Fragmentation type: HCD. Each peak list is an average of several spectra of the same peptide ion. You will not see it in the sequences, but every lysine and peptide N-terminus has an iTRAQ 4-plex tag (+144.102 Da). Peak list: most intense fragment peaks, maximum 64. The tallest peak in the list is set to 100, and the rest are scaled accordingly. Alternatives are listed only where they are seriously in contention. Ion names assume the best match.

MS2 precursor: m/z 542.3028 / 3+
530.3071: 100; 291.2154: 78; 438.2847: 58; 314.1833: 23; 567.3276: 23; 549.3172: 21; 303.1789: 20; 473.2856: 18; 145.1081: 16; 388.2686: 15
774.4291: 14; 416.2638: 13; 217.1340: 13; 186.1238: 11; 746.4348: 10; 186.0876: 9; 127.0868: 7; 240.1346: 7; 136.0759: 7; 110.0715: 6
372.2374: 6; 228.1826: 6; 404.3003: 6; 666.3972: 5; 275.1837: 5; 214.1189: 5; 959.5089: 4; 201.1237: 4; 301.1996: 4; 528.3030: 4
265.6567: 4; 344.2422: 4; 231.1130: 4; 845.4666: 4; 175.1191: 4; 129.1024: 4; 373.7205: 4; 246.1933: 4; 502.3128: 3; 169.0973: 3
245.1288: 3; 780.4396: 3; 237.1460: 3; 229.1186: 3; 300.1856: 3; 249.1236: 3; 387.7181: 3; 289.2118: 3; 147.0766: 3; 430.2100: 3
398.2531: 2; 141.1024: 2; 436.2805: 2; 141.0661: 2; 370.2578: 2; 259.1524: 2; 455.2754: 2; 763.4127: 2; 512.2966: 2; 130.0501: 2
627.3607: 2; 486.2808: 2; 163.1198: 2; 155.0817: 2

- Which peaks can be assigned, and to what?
  y1+ +K	291.2154
y2+ +F	438.2847
y3+ +E	567.3276
y4+ +V	666.3972
y5+ +N	780.4396
b2+ +GT	303.1789
b3+ +I	416.2638
b4+ +G	473.2856
b5+ +G	530.3071
b6+ +P	627.3607
b7+ +F	774.4291
b8+ +A	845.4666
b9+ +N	959.5089
y3-H2O+	549.3172
y5-NH3+	763.4127
b3-H2O+	398.2531
b4-H2O+	455.2754
b5-H2O+	512.2966
a2+	275.1837
a3+	388.2686
a5+	502.3128
a7+	746.4348
int GP-CO	127.0868
int GP	155.0817
int AN	186.0876
int NV-CO	186.1238
int VE-CO	201.1237
int NV	214.1189
int PF-CO	217.1340
int VE	229.1186
int PF	245.1288
int PFAN	430.2100
whole tag	145.1081

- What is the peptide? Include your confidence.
  GTIGGPFANVEFK
Probability: 99%